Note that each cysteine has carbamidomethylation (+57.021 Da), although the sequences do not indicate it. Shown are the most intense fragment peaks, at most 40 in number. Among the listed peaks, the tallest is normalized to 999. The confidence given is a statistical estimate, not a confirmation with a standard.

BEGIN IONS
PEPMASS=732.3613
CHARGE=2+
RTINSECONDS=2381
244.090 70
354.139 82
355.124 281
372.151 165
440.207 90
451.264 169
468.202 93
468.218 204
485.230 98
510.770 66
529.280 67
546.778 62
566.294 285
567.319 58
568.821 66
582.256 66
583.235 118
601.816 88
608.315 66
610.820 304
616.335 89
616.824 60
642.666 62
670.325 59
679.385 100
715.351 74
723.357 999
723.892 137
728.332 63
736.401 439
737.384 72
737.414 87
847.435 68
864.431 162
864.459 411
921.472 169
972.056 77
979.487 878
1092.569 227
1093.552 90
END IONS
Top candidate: QDQIDQGIDYIR
Est. probability: 99%
Mods: none
Formula: C62H98N18O23
Theoretical neutral mass: 1462.7052 Da
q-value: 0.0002
Protein: L-lysine 2,3-aminomutase (NEF87_002590, A0ABY6HS13)
Taxon: Candidatus Lokiarchaeum
Stretches of unproven order: Q1-D2, Y10-R12
Ions assigned:
244.090,b2+
354.139,b3-H2O+
355.124,b3-NH3+
372.151,b3+
451.264,y3+
468.202,b4-NH3+
485.230,b4+
546.778,y9++
566.294,y4+
582.256,b5-H2O+
583.235,b5-NH3+
601.816,y10-H2O++
610.820,y10++
679.385,y5+
723.357,precursor-H2O++
728.332,b6+
736.401,y6+
847.435,y7-NH3+
864.459,y7+
979.487,y8+
1092.569,y9+

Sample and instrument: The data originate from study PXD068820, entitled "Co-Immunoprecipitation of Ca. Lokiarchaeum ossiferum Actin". This sample is of Candidatus Lokiarchaeum ossiferum origin. Recorded for this sample: material: formaldehyde-crosslinked cell lysate; treatment: anti-Lokiactin antibody pull-down; extract: immunoprecipitation, on-bead digest. For digestion, trypsin was used. Data acquired on timsTOF HT.